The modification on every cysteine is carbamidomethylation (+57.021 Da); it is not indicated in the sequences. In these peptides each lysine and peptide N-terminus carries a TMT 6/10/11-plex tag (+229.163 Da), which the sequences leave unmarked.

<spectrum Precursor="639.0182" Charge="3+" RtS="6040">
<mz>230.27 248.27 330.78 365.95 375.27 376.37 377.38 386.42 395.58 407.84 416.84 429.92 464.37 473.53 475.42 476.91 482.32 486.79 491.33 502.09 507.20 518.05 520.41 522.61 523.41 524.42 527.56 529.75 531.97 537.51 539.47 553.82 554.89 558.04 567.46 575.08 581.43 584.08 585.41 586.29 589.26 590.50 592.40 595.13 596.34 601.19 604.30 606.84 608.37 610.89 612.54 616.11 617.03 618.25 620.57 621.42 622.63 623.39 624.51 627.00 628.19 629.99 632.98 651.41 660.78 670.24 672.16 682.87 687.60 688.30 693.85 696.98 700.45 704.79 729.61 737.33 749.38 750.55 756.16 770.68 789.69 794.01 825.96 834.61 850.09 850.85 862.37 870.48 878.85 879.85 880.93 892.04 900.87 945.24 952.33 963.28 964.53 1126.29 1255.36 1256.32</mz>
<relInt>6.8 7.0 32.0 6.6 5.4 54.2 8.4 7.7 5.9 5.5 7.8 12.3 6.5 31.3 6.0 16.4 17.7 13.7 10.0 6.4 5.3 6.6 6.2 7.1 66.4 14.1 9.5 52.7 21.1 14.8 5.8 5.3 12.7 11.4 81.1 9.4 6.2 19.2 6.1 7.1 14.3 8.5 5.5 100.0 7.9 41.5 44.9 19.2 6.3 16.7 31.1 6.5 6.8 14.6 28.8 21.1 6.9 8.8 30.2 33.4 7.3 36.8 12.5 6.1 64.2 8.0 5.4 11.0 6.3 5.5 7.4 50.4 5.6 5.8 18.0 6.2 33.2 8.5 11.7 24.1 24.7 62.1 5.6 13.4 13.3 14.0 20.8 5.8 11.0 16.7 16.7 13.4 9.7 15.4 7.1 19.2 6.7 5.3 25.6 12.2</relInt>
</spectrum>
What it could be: {"YNLELTYEHFK": 0.99}
Modifications: only the fixed ones | Backbone bonds with an ion: 9 of 10 | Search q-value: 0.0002 | Measured neutral mass: 1914.033 Da
Annotation:
523.41	y(2)
376.37	y(1)
696.98	b(9)^2
749.38	b(4)
330.78	y(3)^2
473.53	b(6)-18^2
620.57	b(3)
789.69	y(4)
770.68	b(10)^2
862.37	b(5)
584.08	y(7)^2
482.32	b(6)^2
476.91	y(5)^2
524.42	y(2)+i
554.89	b(7)-18^2
527.56	y(6)^2
575.08	y(7)-18^2
750.55	b(4)+i
377.38	y(1)+i
592.40	a(3)
507.20	b(2)

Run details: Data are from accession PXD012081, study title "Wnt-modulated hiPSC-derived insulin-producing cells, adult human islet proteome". The sample material stems from Homo sapiens. The sample: run type: fraction series; material: hiPSC-derived pancreatic endocrine cells and adult pancreatic islets (mixed in TMT pool); extract: basic pH reversed-phase peptide fraction. Digestion was done with trypsin. Fragment spectra were generated by CID and measured on Orbitrap Fusion. Fragments were measured at unit resolution, so match them within 0.5 m/z.